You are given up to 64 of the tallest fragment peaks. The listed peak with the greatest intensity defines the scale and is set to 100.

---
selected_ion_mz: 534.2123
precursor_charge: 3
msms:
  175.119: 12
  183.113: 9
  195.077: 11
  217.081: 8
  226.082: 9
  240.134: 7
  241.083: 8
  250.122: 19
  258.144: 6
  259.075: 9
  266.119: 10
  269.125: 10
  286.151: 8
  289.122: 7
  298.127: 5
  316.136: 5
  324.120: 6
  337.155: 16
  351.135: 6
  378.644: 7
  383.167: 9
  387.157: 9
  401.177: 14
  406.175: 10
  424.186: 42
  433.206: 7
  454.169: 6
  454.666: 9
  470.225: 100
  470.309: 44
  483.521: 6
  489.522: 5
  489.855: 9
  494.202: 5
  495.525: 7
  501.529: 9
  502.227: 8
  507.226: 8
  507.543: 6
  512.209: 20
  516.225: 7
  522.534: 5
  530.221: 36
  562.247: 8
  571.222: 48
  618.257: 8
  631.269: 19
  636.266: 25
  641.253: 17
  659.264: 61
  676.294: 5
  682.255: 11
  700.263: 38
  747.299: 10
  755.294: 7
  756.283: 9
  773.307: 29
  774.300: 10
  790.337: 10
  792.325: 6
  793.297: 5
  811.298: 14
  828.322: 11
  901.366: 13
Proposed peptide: ERDEENQEM[+15.9949]SSCK (near certain, 99%)
Modifications: oxidation on M9
Chemical formula: C59H97N19O29S2
Precursor error: +0.6 ppm
Source protein: Nibrin (NBN, O60934)
Protein positions: 467-479
Measured neutral mass: 1599.615 Da
Residues whose order the peaks leave open: E1-R2, C12-K13
Matched peaks: 659.264 (b5), 571.222 (y5), 424.186 (y4), 700.263 (y6), 530.221 (b4), 773.307 (b6), 636.266 (y6-CH4SO), 512.209 (b4-H2O), 250.122 (y2), 631.269 (a5), 641.253 (b5-H2O), 337.155 (y3), 401.177 (b3), 811.298 (y7-NH3), 901.366 (b7), 682.255 (y6-H2O), 828.322 (y7), 269.125 (b2-NH3), 406.175 (y4-H2O), 383.167 (b3-H2O), 756.283 (b6-NH3), 387.157 (b6^2), 507.226 (y5-CH4SO), 502.227 (a4), 286.151 (b2), 378.644 (b6-NH3^2), 755.294 (b6-H2O)

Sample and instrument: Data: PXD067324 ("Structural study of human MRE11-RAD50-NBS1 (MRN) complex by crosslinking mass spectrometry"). Sample source (organism): Homo sapiens. Sample conditions: material: purified recombinant MRN complex with ATM and DNA; strain: Expi293F (expression host); treatment: BS3 crosslinking with 80 bp dsDNA, ATP and ATM; extract: in-gel trypsin digest. The digestion used trypsin. Note that the instrument was Orbitrap Exploris 480. Multiply charged fragments may be listed at their singly charged m/z, since the data were charge-deconvoluted.